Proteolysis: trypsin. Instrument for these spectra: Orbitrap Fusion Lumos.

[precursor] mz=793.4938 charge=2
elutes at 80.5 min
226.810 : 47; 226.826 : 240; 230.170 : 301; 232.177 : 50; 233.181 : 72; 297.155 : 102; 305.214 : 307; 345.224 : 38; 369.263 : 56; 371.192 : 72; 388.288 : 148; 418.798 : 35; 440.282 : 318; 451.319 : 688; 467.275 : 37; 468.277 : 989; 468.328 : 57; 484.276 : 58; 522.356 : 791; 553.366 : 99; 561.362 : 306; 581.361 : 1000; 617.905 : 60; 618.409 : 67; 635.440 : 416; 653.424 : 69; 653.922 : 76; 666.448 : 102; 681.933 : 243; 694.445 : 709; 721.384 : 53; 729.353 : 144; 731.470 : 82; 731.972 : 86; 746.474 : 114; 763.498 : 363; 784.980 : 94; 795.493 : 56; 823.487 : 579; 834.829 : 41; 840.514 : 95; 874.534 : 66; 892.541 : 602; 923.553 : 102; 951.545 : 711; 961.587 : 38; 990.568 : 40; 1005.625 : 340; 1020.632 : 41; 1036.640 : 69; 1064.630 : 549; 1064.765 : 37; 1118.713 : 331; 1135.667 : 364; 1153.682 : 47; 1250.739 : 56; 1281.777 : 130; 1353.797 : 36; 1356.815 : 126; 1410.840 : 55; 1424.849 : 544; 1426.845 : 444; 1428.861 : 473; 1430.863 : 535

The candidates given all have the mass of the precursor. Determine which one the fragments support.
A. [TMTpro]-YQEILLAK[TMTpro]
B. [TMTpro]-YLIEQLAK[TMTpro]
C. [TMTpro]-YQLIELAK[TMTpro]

Answer: B ([TMTpro]-YLIEQLAK[TMTpro]). For the b and y ions, the match counts are 8 for A, 14 for B and 8 for C.

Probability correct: 99%
Interpreted peaks: tag ion 305.214, internal IEQ 371.192, a1 440.282, y1 451.319, b1 468.277, internal LIEQ 484.276, y2 522.356, a2 553.366, b2 581.361, y3-NH3 618.409, y3 635.440, a3 666.448, b3 694.445, y4-NH3 746.474, y4 763.498, precursor-NH3^2 784.980, a4 795.493, b4 823.487, y5-H2O 874.534, y5 892.541, a5 923.553, b5 951.545, y6 1005.625, a6 1036.640, b6 1064.630, y7 1118.713, b7 1135.667